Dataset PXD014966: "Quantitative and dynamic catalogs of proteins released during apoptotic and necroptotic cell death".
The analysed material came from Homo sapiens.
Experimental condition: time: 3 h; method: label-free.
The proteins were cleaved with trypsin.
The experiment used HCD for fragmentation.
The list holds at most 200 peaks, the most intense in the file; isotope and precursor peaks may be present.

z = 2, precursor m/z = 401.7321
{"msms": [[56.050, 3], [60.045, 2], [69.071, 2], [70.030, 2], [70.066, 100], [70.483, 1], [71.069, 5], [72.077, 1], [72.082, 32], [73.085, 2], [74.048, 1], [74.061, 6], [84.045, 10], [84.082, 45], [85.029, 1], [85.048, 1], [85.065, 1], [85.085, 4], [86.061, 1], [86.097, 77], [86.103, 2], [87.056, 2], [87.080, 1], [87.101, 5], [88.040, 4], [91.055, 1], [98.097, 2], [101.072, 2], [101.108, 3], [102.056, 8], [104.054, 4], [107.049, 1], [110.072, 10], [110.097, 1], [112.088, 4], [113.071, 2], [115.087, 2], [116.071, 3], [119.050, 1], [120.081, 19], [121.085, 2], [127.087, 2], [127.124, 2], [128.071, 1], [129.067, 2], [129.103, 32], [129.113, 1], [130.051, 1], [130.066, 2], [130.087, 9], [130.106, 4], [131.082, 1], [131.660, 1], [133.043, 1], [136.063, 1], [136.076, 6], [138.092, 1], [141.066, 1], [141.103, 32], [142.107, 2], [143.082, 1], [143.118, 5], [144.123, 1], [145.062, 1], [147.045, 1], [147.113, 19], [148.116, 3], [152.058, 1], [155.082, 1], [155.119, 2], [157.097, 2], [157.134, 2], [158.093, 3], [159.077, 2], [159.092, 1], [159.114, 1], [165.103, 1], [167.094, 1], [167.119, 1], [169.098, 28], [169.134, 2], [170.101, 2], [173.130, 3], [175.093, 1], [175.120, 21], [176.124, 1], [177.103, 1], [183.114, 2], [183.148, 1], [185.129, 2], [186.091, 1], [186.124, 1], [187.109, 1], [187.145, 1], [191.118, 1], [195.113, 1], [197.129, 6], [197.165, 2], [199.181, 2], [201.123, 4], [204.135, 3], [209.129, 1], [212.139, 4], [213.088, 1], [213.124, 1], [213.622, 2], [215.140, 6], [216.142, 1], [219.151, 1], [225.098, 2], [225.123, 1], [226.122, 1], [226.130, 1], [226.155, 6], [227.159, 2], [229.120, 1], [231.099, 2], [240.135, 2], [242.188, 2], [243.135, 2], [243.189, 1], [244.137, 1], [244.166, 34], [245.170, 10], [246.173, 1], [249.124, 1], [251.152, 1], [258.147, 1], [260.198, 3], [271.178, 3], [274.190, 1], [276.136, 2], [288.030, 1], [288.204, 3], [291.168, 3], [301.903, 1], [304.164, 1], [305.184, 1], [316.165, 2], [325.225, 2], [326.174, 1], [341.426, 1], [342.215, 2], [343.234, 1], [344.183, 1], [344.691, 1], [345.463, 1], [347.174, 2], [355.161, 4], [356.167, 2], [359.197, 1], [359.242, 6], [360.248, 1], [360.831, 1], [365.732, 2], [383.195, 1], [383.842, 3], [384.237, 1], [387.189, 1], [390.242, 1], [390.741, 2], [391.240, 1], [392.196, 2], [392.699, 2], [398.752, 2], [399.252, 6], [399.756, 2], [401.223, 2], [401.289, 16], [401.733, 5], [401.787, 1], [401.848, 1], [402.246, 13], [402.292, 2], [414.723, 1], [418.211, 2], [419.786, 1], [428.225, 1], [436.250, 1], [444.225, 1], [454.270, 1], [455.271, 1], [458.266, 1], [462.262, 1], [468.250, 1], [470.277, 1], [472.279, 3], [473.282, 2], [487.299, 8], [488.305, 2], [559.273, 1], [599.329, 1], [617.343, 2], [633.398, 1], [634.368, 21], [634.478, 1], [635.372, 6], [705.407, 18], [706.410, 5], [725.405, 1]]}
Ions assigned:
175.120 → y1
288.204 → y2
359.242 → y3
487.299 → y4
634.368 → y5
705.407 → y6
169.098 → b2
316.165 → b3
444.225 → b4
158.093 → y1-NH3
271.178 → y2-NH3
342.215 → y3-NH3
470.277 → y4-NH3
617.343 → y5-NH3
344.691 → y6-NH3^2+
141.103 → a2
401.733 → precursor^2+
157.134 → AI-CO internal
185.129 → AI internal
276.136 → FQ internal
347.174 → AFQ internal
418.211 → AFQA internal
70.066 → Imm-P
84.045 → Imm-Q-NH3
86.097 → Imm-L/I
101.072 → Imm-Q
112.088 → Imm-R-NH3
120.081 → Imm-F
129.113 → Imm-R
71.069 → Imm-P 13C
85.048 → Imm-Q-NH3 13C
121.085 → Imm-F 13C
142.107 → a2 13C
170.101 → b2 13C
176.124 → y1 13C
360.248 → y3 13C
488.305 → y4 13C
635.372 → y5 13C
706.410 → y6 13C
Putative peptide: PAFQAIR (confidence 99%)
Mods: none | Molecular formula: C37H59N11O9 | Calculated monoisotopic mass: 801.4497 Da | Precursor mass error: -0.1 ppm | Explained intensity: 45% | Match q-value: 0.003 | Protein match: Activating signal cointegrator 1 complex subunit 3 (ASCC3, Q8N3C0) | Location: 1544-1550 | Observed mass: 801.450 Da | Residues the ladder does not order: none